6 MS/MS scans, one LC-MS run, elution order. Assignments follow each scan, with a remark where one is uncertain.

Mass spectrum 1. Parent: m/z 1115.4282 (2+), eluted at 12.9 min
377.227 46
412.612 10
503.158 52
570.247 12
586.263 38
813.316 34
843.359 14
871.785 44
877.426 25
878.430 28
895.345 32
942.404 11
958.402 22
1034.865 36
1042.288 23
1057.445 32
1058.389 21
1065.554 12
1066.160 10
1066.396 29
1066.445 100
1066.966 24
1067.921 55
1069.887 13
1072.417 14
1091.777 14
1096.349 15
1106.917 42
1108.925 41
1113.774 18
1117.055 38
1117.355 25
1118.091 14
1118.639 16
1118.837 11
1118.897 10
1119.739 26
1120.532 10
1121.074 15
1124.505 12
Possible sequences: {"VPDEEENEES[+79.9663]DNEKETEK": "weak"}
Peak annotations: 877.426: y7; 895.345: y14^2; 570.247: b5; 813.316: b7; 1066.445: precursor-H3PO4^2; 1106.917: precursor-NH3^2; 878.430: y7 M+1

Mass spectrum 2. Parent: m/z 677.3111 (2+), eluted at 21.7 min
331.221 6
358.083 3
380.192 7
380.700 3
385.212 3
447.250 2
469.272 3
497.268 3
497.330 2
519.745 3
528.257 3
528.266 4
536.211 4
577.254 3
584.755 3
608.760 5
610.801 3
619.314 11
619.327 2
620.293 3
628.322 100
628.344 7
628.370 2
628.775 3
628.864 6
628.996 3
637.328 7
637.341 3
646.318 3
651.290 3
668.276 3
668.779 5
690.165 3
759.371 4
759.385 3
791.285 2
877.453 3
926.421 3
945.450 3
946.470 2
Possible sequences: {"SLGGIS[+79.9663]PSEDRR": "strong"}
Share of listed intensity explained: 52%; Protein: Unconventional myosin-IXa (MYO9A, B2RTY4)
Peak annotations: 331.221: y2; 759.371: y6; 380.192: y6^2; 577.254: y10^2; 528.266: y10-H3PO4^2; 497.268: b6-H3PO4; 628.322: precursor-H3PO4^2

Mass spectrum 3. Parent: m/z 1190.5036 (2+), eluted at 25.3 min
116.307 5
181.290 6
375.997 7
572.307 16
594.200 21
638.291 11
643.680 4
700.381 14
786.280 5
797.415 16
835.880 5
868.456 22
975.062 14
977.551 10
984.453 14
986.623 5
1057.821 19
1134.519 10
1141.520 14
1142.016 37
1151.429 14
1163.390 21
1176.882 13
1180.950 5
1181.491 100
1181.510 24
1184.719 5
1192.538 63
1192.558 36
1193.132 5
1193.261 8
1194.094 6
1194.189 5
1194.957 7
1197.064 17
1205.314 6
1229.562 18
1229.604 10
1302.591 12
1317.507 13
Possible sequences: {"EHY[+79.9663]PVSSPSSPS[+79.9663]PPAQPGGVSR": "very weak", "EHYPVSSPSS[+79.9663]PS[+79.9663]PPAQPGGVSR": "very weak", "EHYPVSS[+79.9663]PSSPS[+79.9663]PPAQPGGVSR": "very weak", "EHYPVS[+79.9663]SPSSPS[+79.9663]PPAQPGGVSR": "very weak"}
Peak annotations (best match): 572.307: y6; 700.381: y7; 868.456: y9; 1229.562: y12; 1151.429: b10; 1317.507: b12-H3PO4; 1141.520: precursor-H3PO4^2; 1181.491: precursor-H2O^2; 1142.016: precursor-H3PO4^2 M+1

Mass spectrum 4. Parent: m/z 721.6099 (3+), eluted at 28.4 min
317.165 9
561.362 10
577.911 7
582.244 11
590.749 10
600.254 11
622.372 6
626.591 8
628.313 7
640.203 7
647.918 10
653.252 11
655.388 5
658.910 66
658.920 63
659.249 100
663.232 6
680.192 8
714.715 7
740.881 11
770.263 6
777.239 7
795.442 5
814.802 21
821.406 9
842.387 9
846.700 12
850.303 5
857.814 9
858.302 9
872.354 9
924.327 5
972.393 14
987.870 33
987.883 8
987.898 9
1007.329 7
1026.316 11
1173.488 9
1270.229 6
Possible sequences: {"STPYSAY[+79.9663]DPETY[+79.9663]TGHWK": "moderate"}
Peak annotations: 628.313: y5; 972.393: y7; 857.814: y13^2; 987.870: y15^2; 658.920: y15^3; 850.303: b7; 590.749: y9-H2O^2; 770.263: y11-NH3^2; 659.249: y15^3 M+1

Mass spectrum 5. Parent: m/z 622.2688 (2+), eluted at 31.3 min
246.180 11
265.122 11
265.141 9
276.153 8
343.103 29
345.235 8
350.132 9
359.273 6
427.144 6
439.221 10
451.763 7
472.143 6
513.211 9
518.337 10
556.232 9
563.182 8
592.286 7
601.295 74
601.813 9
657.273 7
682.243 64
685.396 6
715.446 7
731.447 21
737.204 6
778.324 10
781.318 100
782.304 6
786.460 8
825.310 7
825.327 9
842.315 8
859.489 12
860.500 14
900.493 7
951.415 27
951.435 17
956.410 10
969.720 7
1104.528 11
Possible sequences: {"EYGIVY[+79.9663]YEK": "moderate", "EYGIVYY[+79.9663]EK": "very weak"}
Protein: Phosphatidylinositol 3-kinase catalytic subunit type 3 (PIK3C3, Q8NEB9)
Peak annotations (best match): 276.153: y2; 682.243: y4; 781.318: y5; 951.415: y7; 350.132: b3

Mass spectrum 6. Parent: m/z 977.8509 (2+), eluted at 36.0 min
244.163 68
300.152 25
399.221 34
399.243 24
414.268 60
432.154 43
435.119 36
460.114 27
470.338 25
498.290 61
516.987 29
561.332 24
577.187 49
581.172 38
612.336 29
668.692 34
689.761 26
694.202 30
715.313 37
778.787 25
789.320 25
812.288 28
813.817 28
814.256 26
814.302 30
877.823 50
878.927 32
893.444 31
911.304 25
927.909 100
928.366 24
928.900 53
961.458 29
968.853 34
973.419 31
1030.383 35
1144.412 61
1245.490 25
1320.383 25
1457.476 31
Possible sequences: {"IIEEDDAY[+79.9663]DFSTDY[+79.9663]V": "weak"}
Peak annotations: 577.187: y4; 715.313: b6; 1144.412: b9; 968.853: precursor-H2O^2

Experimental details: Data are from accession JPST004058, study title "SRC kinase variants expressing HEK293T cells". Source species: Homo sapiens. Conditions of this sample: strain: HEK293T; material: cell lysate; extract: TiO2 phosphopeptide enrichment. The peptides result from digestion with trypsin.